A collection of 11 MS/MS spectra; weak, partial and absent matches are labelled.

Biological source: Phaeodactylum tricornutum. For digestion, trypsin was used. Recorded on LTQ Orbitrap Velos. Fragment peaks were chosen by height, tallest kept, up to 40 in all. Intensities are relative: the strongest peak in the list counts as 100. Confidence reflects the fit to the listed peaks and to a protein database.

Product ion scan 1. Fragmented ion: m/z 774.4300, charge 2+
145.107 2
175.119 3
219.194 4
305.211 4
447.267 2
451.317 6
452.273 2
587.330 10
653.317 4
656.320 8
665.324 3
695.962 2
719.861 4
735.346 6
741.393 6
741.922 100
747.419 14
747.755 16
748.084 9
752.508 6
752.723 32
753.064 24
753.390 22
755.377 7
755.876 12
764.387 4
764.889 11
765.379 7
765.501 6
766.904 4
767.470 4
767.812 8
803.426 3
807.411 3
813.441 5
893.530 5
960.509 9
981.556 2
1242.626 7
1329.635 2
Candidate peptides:
1) [iTRAQ8plex]-GGM[Oxidation]SPPLPPFAR selected as M+1 | weak
Annotated peaks:
145.107 2 unknown
175.119 3 y1
219.194 4 unknown
305.211 4 intact tag
447.267 2 unknown
451.317 6 unknown
452.273 2 unknown
587.330 10 y5
653.317 4 b4
656.320 8 unknown
665.324 3 unknown
695.962 2 unknown
719.861 4 unknown
735.346 6 unknown
741.393 6 unknown
741.922 100 precursor-CH4SO++
747.419 14 unknown
747.755 16 unknown
748.084 9 unknown
752.508 6 unknown
752.723 32 unknown
753.064 24 unknown
753.390 22 unknown
755.377 7 unknown
755.876 12 unknown
764.387 4 unknown
764.889 11 unknown
765.379 7 unknown
765.501 6 unknown
766.904 4 unknown
767.470 4 unknown
767.812 8 unknown
803.426 3 unknown
807.411 3 unknown
813.441 5 unknown
893.530 5 unknown
960.509 9 b7
981.556 2 y9
1242.626 7 unknown
1329.635 2 unknown

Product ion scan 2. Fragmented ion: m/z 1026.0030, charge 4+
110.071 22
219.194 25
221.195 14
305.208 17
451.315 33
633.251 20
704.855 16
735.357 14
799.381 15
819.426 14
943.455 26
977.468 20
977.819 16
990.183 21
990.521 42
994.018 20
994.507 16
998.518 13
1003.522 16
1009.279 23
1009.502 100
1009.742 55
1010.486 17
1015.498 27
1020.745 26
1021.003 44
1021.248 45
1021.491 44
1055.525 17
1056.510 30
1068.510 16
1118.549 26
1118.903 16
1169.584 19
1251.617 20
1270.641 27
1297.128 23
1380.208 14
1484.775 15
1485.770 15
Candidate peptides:
1) [iTRAQ8plex]-EFM[Oxidation]VLDGGYHQFDYLVLDEVHTLNGPEGDALQR selected as M+3 | weak
Annotated peaks:
110.071 22 immonium H
219.194 25 unknown
221.195 14 unknown
305.208 17 unknown
451.315 33 unknown
633.251 20 unknown
704.855 16 unknown
735.357 14 b10++
799.381 15 b11++
819.426 14 unknown
943.455 26 b21+++
977.468 20 unknown
977.819 16 unknown
990.183 21 unknown
990.521 42 unknown
994.018 20 unknown
994.507 16 unknown
998.518 13 unknown
1003.522 16 unknown
1009.279 23 unknown
1009.502 100 unknown
1009.742 55 unknown
1010.486 17 unknown
1015.498 27 unknown
1020.745 26 precursor-H2O++++
1021.003 44 precursor-NH3++++
1021.248 45 precursor-NH3++++ iso1
1021.491 44 precursor-NH3++++ iso2
1055.525 17 unknown
1056.510 30 y10
1068.510 16 b15++
1118.549 26 unknown
1118.903 16 unknown
1169.584 19 b8
1251.617 20 unknown
1270.641 27 y12
1297.128 23 unknown
1380.208 14 unknown
1484.775 15 unknown
1485.770 15 unknown

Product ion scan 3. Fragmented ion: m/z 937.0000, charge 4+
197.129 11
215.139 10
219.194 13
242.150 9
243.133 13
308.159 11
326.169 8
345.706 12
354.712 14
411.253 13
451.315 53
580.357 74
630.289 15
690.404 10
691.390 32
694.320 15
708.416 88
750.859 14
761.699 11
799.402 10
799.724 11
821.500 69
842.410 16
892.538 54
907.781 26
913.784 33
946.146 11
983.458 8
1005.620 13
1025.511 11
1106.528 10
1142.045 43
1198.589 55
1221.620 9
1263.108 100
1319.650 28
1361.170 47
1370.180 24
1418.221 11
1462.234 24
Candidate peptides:
1) [iTRAQ8plex]-TM[Oxidation]VESDFEQIGQFLHEALEITLAIQEK[iTRAQ8plex] selected as M+1 | strong
Share of listed intensity explained: 78%
Annotated peaks:
197.129 11 int. IT-H2O
215.139 10 int. IT
219.194 13 unknown
242.150 9 int. QI
243.133 13 int. LE
308.159 11 unknown
326.169 8 unknown
345.706 12 y3-H2O++
354.712 14 y3++
411.253 13 y4++
451.315 53 y1
580.357 74 y2
630.289 15 unknown
690.404 10 y3-H2O
691.390 32 y3-NH3
694.320 15 unknown
708.416 88 y3
750.859 14 unknown
761.699 11 unknown
799.402 10 unknown
799.724 11 unknown
821.500 69 y4
842.410 16 unknown
892.538 54 y5
907.781 26 unknown
913.784 33 unknown
946.146 11 unknown
983.458 8 b6
1005.620 13 y6
1025.511 11 unknown
1106.528 10 b16++
1142.045 43 b17++
1198.589 55 b18++
1221.620 9 unknown
1263.108 100 b19++
1319.650 28 b20++
1361.170 47 b21-H2O++
1370.180 24 b21++
1418.221 11 unknown
1462.234 24 b23++

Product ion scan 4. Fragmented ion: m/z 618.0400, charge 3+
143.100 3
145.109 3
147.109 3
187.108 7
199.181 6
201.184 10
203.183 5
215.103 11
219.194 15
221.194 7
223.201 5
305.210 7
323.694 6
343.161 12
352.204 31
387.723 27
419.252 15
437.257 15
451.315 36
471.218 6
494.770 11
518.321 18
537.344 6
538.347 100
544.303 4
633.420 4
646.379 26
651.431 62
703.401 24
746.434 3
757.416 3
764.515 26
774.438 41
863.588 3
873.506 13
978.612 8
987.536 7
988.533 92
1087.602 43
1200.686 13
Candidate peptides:
1) [iTRAQ8plex]-NVQGAVDVLLSK[iTRAQ8plex] selected as M+1 | very strong
Share of listed intensity explained: 77%
Annotated peaks:
143.100 3 unknown
145.109 3 unknown
147.109 3 unknown
187.108 7 int. VD-CO
199.181 6 unknown
201.184 10 unknown
203.183 5 unknown
215.103 11 int. VD
219.194 15 unknown
221.194 7 unknown
223.201 5 unknown
305.210 7 intact tag
323.694 6 unknown
343.161 12 int. GAVD
352.204 31 unknown
387.723 27 unknown
419.252 15 b1
437.257 15 unknown
451.315 36 y1
471.218 6 unknown
494.770 11 unknown
518.321 18 b2
537.344 6 unknown
538.347 100 y2
544.303 4 unknown
633.420 4 y3-H2O
646.379 26 b3
651.431 62 y3
703.401 24 b4
746.434 3 unknown
757.416 3 b5-NH3
764.515 26 y4
774.438 41 b5
863.588 3 y5
873.506 13 b6
978.612 8 y6
987.536 7 unknown
988.533 92 b7
1087.602 43 b8
1200.686 13 b9

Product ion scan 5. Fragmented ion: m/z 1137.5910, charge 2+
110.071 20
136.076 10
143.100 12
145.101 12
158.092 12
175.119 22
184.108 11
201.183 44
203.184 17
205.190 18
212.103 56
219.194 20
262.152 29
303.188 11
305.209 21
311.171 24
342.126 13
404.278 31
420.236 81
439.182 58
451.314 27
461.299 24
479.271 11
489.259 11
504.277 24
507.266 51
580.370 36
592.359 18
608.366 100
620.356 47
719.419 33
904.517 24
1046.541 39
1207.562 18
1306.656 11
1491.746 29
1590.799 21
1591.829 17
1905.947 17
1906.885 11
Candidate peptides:
1) [iTRAQ8plex]-DSIVGQVYSQIM[Oxidation]QIESR selected as M+1 | strong
Share of listed intensity explained: 34%
Annotated peaks:
110.071 20 unknown
136.076 10 immonium Y
143.100 12 unknown
145.101 12 unknown
158.092 12 y1-NH3
175.119 22 y1
184.108 11 unknown
201.183 44 unknown
203.184 17 unknown
205.190 18 unknown
212.103 56 unknown
219.194 20 unknown
262.152 29 y2
303.188 11 unknown
305.209 21 unknown
311.171 24 unknown
342.126 13 unknown
404.278 31 unknown
420.236 81 b1
439.182 58 unknown
451.314 27 unknown
461.299 24 unknown
479.271 11 a2
489.259 11 b2-H2O
504.277 24 y4
507.266 51 b2
580.370 36 unknown
592.359 18 a3
608.366 100 unknown
620.356 47 b3
719.419 33 b4
904.517 24 b6
1046.541 39 unknown
1207.562 18 unknown
1306.656 11 unknown
1491.746 29 unknown
1590.799 21 unknown
1591.829 17 unknown
1905.947 17 unknown
1906.885 11 unknown

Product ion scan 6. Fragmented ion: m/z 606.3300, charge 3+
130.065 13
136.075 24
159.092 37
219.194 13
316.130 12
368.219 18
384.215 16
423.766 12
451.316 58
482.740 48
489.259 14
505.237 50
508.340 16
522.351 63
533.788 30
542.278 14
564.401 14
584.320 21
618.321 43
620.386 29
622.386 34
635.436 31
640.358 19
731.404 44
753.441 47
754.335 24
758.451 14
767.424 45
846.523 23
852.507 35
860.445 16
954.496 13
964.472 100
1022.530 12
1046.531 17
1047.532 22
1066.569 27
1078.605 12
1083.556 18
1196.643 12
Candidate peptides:
1) [iTRAQ8plex]-YATLVPITDAEYR selected as M+1 | weak
Annotated peaks:
130.065 13 unknown
136.075 24 immonium Y
159.092 37 unknown
219.194 13 unknown
316.130 12 unknown
368.219 18 unknown
384.215 16 unknown
423.766 12 unknown
451.316 58 unknown
482.740 48 y8++
489.259 14 unknown
505.237 50 unknown
508.340 16 unknown
522.351 63 unknown
533.788 30 unknown
542.278 14 unknown
564.401 14 unknown
584.320 21 unknown
618.321 43 unknown
620.386 29 unknown
622.386 34 unknown
635.436 31 unknown
640.358 19 b3
731.404 44 unknown
753.441 47 b4
754.335 24 y6
758.451 14 unknown
767.424 45 unknown
846.523 23 unknown
852.507 35 b5
860.445 16 unknown
954.496 13 unknown
964.472 100 y8
1022.530 12 unknown
1046.531 17 unknown
1047.532 22 unknown
1066.569 27 unknown
1078.605 12 unknown
1083.556 18 unknown
1196.643 12 unknown

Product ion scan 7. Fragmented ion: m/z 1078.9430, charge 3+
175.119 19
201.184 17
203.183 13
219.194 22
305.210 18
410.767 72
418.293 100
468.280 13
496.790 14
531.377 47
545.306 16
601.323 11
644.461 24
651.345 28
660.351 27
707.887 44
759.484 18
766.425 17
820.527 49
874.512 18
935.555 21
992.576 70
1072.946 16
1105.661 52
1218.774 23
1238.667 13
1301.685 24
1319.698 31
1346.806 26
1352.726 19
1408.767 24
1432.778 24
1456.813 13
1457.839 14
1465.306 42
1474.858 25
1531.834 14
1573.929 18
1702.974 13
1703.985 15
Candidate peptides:
1) [iTRAQ8plex]-IILDDNTETIVEVQQLLGDNK[iTRAQ8plex]VR selected as M+1 | very strong
Share of listed intensity explained: 72%
Annotated peaks:
175.119 19 y1
201.184 17 unknown
203.183 13 unknown
219.194 22 unknown
305.210 18 intact tag
410.767 72 y4++
418.293 100 b1
468.280 13 y5++
496.790 14 y6++
531.377 47 b2
545.306 16 unknown
601.323 11 unknown
644.461 24 b3
651.345 28 unknown
660.351 27 unknown
707.887 44 unknown
759.484 18 b4
766.425 17 unknown
820.527 49 y4
874.512 18 b5
935.555 21 y5
992.576 70 y6
1072.946 16 precursor-NH3+++
1105.661 52 y7
1218.774 23 unknown
1238.667 13 unknown
1301.685 24 b9-H2O
1319.698 31 b9
1346.806 26 y9
1352.726 19 unknown
1408.767 24 y22++
1432.778 24 b10
1456.813 13 unknown
1457.839 14 y10-NH3
1465.306 42 unknown
1474.858 25 y10
1531.834 14 b11
1573.929 18 y11
1702.974 13 y12
1703.985 15 y12 iso1

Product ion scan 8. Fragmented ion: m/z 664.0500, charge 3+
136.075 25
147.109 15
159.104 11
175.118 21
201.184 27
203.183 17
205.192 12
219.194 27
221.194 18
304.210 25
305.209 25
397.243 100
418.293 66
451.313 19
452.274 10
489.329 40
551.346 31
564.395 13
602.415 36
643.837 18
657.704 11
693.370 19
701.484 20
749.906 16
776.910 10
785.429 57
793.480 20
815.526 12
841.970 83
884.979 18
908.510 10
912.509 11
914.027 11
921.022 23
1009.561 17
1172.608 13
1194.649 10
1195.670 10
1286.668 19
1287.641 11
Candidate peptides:
1) [iTRAQ8plex]-IALVNYTDGEK[iTRAQ8plex]R selected as M+3 | very strong
Share of listed intensity explained: 60%
Annotated peaks:
136.075 25 immonium Y
147.109 15 unknown
159.104 11 unknown
175.118 21 y1
201.184 27 unknown
203.183 17 unknown
205.192 12 unknown
219.194 27 unknown
221.194 18 unknown
304.210 25 y2++
305.209 25 intact tag
397.243 100 y4++
418.293 66 b1
451.313 19 unknown
452.274 10 unknown
489.329 40 b2
551.346 31 unknown
564.395 13 unknown
602.415 36 b3
643.837 18 y8++
657.704 11 unknown
693.370 19 y9++
701.484 20 b4
749.906 16 y10++
776.910 10 y11-NH3++
785.429 57 y11++
793.480 20 y4
815.526 12 b5
841.970 83 unknown
884.979 18 unknown
908.510 10 y5
912.509 11 unknown
914.027 11 unknown
921.022 23 unknown
1009.561 17 y6
1172.608 13 y7
1194.649 10 b8
1195.670 10 unknown
1286.668 19 y8
1287.641 11 unknown

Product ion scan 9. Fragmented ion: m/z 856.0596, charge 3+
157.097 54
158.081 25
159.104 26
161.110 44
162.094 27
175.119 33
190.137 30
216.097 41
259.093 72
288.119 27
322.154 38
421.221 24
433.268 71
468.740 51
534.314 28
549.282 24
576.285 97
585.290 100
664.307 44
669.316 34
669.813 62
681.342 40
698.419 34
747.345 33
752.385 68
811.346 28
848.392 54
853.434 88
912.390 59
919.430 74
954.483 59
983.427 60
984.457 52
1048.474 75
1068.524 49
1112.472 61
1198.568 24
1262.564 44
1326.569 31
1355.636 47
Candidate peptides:
1) [iTRAQ8plex]-QTM[Oxidation]ATTNTADVEATMDQVM[Dioxidation]R | weak
2) [iTRAQ8plex]-QTM[Oxidation]ATTNTADVEATM[Dioxidation]DQVMR | very weak
The fragments leave the site open.
Annotated peaks, assuming the first:
157.097 54 unknown
158.081 25 unknown
159.104 26 unknown
161.110 44 unknown
162.094 27 unknown
175.119 33 y1
190.137 30 unknown
216.097 41 unknown
259.093 72 unknown
288.119 27 int. TAD
322.154 38 unknown
421.221 24 unknown
433.268 71 b1
468.740 51 unknown
534.314 28 b2
549.282 24 unknown
576.285 97 unknown
585.290 100 unknown
664.307 44 unknown
669.316 34 unknown
669.813 62 unknown
681.342 40 b3
698.419 34 unknown
747.345 33 unknown
752.385 68 b4
811.346 28 y6
848.392 54 unknown
853.434 88 b5
912.390 59 y7
919.430 74 unknown
954.483 59 b6
983.427 60 y8
984.457 52 unknown
1048.474 75 unknown
1068.524 49 b7
1112.472 61 y9
1198.568 24 unknown
1262.564 44 unknown
1326.569 31 y11
1355.636 47 b10

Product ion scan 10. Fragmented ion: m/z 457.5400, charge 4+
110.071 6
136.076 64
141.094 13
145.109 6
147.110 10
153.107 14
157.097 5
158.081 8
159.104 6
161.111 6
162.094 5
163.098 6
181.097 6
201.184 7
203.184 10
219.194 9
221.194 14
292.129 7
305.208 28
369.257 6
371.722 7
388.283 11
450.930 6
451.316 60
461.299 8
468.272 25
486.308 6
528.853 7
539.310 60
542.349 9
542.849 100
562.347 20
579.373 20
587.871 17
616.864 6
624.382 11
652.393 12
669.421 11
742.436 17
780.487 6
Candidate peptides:
1) [iTRAQ8plex]-YALK[iTRAQ8plex]YQK[iTRAQ8plex] selected as M+1 | very strong
Share of listed intensity explained: 65%
Annotated peaks:
110.071 6 unknown
136.076 64 immonium Y
141.094 13 unknown
145.109 6 unknown
147.110 10 unknown
153.107 14 unknown
157.097 5 unknown
158.081 8 unknown
159.104 6 unknown
161.111 6 unknown
162.094 5 unknown
163.098 6 unknown
181.097 6 unknown
201.184 7 unknown
203.184 10 unknown
219.194 9 unknown
221.194 14 unknown
292.129 7 int. YQ
305.208 28 unknown
369.257 6 unknown
371.722 7 y3++
388.283 11 unknown
450.930 6 unknown
451.316 60 y1
461.299 8 unknown
468.272 25 b1
486.308 6 unknown
528.853 7 unknown
539.310 60 b2
542.349 9 unknown
542.849 100 b4++
562.347 20 y2-NH3
579.373 20 y2
587.871 17 y4++
616.864 6 unknown
624.382 11 b5++
652.393 12 b3
669.421 11 unknown
742.436 17 y3
780.487 6 int. ALK[iTRAQ8plex]Y

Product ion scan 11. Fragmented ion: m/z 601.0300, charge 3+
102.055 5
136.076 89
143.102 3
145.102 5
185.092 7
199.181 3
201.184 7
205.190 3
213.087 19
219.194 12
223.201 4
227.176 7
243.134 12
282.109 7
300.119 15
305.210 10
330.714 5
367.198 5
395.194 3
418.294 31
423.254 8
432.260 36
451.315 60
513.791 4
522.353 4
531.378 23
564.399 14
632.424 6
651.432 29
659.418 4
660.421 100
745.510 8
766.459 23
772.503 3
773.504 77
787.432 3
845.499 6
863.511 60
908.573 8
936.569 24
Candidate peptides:
1) [iTRAQ8plex]-LLELYPDSLK[iTRAQ8plex] selected as M+2 | very strong
Share of listed intensity explained: 90%
Annotated peaks:
102.055 5 immonium E
136.076 89 immonium Y
143.102 3 unknown
145.102 5 unknown
185.092 7 int. PD-CO
199.181 3 unknown
201.184 7 unknown
205.190 3 unknown
213.087 19 int. PD
219.194 12 unknown
223.201 4 unknown
227.176 7 unknown
243.134 12 int. LE
282.109 7 int. PDS-H2O
300.119 15 int. PDS
305.210 10 intact tag
330.714 5 unknown
367.198 5 unknown
395.194 3 unknown
418.294 31 b1
423.254 8 y5-H2O++
432.260 36 y5++
451.315 60 y1
513.791 4 y6++
522.353 4 unknown
531.378 23 b2
564.399 14 y2
632.424 6 a3
651.432 29 y3
659.418 4 unknown
660.421 100 b3
745.510 8 a4
766.459 23 y4
772.503 3 unknown
773.504 77 b4
787.432 3 unknown
845.499 6 y5-H2O
863.511 60 y5
908.573 8 a5
936.569 24 b5